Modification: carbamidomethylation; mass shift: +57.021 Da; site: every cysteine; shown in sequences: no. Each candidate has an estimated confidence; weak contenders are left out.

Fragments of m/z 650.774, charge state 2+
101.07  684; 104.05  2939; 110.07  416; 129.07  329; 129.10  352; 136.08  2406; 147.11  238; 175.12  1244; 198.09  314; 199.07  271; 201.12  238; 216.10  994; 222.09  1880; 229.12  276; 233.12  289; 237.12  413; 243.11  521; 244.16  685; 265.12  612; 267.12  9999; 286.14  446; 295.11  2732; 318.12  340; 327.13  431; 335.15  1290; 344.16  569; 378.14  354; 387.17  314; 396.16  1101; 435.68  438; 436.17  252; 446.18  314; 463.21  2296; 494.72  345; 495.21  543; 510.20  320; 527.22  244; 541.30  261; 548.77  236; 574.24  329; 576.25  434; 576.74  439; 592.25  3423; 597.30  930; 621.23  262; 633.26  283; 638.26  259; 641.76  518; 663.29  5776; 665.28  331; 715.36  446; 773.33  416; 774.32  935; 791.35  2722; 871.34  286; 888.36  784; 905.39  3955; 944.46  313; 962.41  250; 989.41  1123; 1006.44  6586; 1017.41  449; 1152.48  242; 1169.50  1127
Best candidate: MYTNQAEQCR
Posterior probability: 0.99
Molecular formula: C51H81N17O19S2
Calculated monoisotopic mass: 1299.5336 Da
Protein: Signal recognition particle subunit SRP72 (SRP72, O76094)
Protein positions: 315-324
Neutral mass: 1299.533 Da
Residues the ladder does not order: none
Explained peaks: 101.07 imm(Q) | 104.05 imm(M) | 136.08 imm(Y) | 175.12 y(1) | 198.09 internal TN-H2O | 216.10 internal TN | 237.12 internal YT-CO | 243.11 internal NQ | 265.12 internal YT | 267.12 a(2) | 295.11 b(2) | 318.12 y(2)-NH3 | 335.15 y(2) | 344.16 internal TNQ | 387.17 y(6)-H2O(2+) | 396.16 b(3) | 446.18 y(3)-NH3 | 463.21 y(3) | 494.72 y(8)-H2O(2+) | 495.21 y(8)-NH3(2+) | 510.20 b(4) | 574.24 y(4)-H2O | 576.25 y(9)-H2O(2+) | 576.74 y(9)-NH3(2+) | 592.25 y(4) | 621.23 b(5)-NH3 | 638.26 b(5) | 641.76 prec-H2O(2+) | 663.29 y(5) | 773.33 y(6)-H2O | 774.32 y(6)-NH3 | 791.35 y(6) | 888.36 y(7)-NH3 | 905.39 y(7) | 989.41 y(8)-NH3 | 1006.44 y(8) | 1152.48 y(9)-NH3 | 1169.50 y(9)

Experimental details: Sample from Homo sapiens. Recorded for this sample: run type: fraction series; strain: Hep3B; material: cells; health: hepatocellular carcinoma; method: Q Exactive, data-dependent LC-MS/MS; fraction: fraction 17. MS/MS fragmentation: HCD.